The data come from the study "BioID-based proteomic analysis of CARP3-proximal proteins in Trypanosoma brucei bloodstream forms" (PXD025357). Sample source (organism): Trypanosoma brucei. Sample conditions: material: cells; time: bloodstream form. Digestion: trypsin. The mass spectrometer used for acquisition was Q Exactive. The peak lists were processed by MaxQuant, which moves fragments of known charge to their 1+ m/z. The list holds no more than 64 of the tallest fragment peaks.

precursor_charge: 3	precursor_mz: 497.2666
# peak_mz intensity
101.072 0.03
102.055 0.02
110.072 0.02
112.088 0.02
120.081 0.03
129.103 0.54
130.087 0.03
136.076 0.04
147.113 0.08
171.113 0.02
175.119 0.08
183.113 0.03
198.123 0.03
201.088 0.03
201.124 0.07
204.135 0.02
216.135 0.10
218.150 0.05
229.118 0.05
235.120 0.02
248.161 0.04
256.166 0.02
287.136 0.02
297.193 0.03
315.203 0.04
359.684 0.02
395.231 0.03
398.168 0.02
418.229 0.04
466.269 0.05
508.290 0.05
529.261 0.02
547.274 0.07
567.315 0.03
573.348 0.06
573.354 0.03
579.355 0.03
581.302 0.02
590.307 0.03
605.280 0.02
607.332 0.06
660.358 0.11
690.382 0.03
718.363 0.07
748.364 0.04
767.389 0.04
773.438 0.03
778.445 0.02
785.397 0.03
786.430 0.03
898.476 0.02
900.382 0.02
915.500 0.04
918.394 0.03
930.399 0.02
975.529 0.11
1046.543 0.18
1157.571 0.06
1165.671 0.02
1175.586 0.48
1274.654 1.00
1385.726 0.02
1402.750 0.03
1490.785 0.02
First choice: SKVEMLNDELRR, very strong, 99%
Mods: none
Theoretical neutral mass: 1488.7719 Da
Share of listed intensity explained: 52%
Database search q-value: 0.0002
Protein match: t-SNARE coiled-coil homology domain-containing protein (Tb08.29O4.570, Q57VM3)
Protein's organism: Trypanosoma brucei
Peak annotations: E immonium at 102.055; R-NH3 immonium at 112.088; y1 at 175.119; b2-H2O at 198.123; internal-VE-CO at 201.124; b2 at 216.135; internal-VE at 229.118; b3-H2O at 297.193; b3 at 315.203; y4 at 573.348; y7-NH3 at 898.476; y7 at 915.500; y8 at 1046.543; y9-H2O at 1157.571; y9 at 1175.586; y10 at 1274.654; y11-NH3 at 1385.726; y11 at 1402.750